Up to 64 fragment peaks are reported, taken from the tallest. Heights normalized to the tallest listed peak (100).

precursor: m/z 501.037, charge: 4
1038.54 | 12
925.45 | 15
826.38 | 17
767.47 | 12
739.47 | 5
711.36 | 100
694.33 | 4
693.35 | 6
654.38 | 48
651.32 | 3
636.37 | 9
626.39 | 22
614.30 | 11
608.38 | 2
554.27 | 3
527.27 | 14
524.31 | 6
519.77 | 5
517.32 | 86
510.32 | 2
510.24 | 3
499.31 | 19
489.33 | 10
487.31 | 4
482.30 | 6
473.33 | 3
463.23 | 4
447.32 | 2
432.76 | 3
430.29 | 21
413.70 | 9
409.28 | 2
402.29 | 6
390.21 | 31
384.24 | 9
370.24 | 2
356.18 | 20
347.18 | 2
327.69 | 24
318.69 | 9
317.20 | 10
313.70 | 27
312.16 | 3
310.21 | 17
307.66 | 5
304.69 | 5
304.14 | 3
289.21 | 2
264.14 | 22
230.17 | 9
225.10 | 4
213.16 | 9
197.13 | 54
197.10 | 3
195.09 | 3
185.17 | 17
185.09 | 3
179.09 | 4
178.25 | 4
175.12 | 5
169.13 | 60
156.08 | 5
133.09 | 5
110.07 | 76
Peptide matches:
* (+229.16)-SLSHLPVIVDPSHGTGR, very strong, 99%
Chemical formula: C85[13C]4H146N25[15N]O26 | Calculated monoisotopic mass: 2000.1006 Da | Bond coverage: 14 of 16 | Protein's organism: Desulfitobacterium hafniense | Specificity: one end was not made by the enzyme
Fragment ions: 175.12 is y1, 390.21 is y4, 527.27 is y5, 264.14 is y5^2, 614.30 is y6, 307.66 is y6^2, 711.36 is y7, 356.18 is y7^2, 826.38 is y8, 413.70 is y8^2, 925.45 is y9, 463.23 is y9^2, 1038.54 is y10, 519.77 is y10^2, 317.20 is b1, 430.29 is b2, 517.32 is b3, 654.38 is b4, 327.69 is b4^2, 767.47 is b5, 384.24 is b5^2, 432.76 is b6^2, 482.30 is b7^2, 510.24 is y5-NH3, 693.35 is y7-H2O, 694.33 is y7-NH3, 347.18 is y7-H2O^2, 499.31 is b3-H2O, 636.37 is b4-H2O, 318.69 is b4-H2O^2, 289.21 is a1, 402.29 is a2, 489.33 is a3, 626.39 is a4, 739.47 is a5, 169.13 is PV-CO internal, 185.09 is PS internal, 185.17 is VI-CO internal, 195.09 is HG internal, 197.10 is SH-CO internal, 197.13 is PV internal, 213.16 is VI internal, 225.10 is SH internal, 310.21 is LPV internal, 312.16 is VDP internal, 409.28 is PVIV internal, 524.31 is PVIVD internal, 110.07 is imm(H), 230.17 is whole tag

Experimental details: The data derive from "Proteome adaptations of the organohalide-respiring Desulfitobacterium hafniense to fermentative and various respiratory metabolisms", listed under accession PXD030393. The origin of the sample is Desulfitobacterium hafniense DCB-2. Sample conditions: strain: DCB-2; material: cells; extract: OFF-Gel peptide fraction; fraction: 10. Protease for the digest: trypsin. Fragmentation by HCD; spectra measured on Orbitrap Fusion Lumos.